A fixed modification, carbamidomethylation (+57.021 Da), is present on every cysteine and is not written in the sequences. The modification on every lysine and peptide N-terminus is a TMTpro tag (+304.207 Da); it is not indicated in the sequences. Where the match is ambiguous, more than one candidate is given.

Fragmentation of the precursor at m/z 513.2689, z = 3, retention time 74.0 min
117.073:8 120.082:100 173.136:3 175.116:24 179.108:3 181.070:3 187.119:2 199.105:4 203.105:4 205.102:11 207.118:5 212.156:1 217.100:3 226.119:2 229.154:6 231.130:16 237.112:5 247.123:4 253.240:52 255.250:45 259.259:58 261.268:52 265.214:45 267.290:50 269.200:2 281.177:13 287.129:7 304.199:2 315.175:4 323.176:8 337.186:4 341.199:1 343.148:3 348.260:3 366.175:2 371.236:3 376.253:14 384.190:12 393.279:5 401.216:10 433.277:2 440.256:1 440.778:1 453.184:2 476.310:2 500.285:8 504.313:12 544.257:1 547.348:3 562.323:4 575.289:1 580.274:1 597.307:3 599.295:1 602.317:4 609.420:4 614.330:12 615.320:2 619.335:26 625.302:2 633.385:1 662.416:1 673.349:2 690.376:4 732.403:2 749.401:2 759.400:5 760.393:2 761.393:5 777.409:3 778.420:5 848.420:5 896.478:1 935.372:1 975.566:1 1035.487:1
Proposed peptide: AQDASFNVPER (prob. 0.99)
Precursor mass error: -0.5 ppm | Matched intensity: 35% | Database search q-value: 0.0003 | Stretches of unproven order: P9-E10
Peak annotations: 120.082 (imm(F)), 619.335 (b3), 175.116 (y1), 376.253 (b1), 384.190 (y3-17), 504.313 (b2), 614.330 (y5), 401.216 (y3), 500.285 (y4), 761.393 (y6), 848.420 (y7), 759.400 (b5-18), 690.376 (b4), 602.317 (b3-17), 348.260 (a1), 597.307 (y5-17), 777.409 (b5), 476.310 (a2), 760.393 (b5-17), 673.349 (b4-17)

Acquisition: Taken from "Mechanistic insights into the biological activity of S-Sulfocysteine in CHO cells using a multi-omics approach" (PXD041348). Sample origin: Cricetulus griseus. Protease used: trypsin. Instrument of acquisition: timsTOF Pro.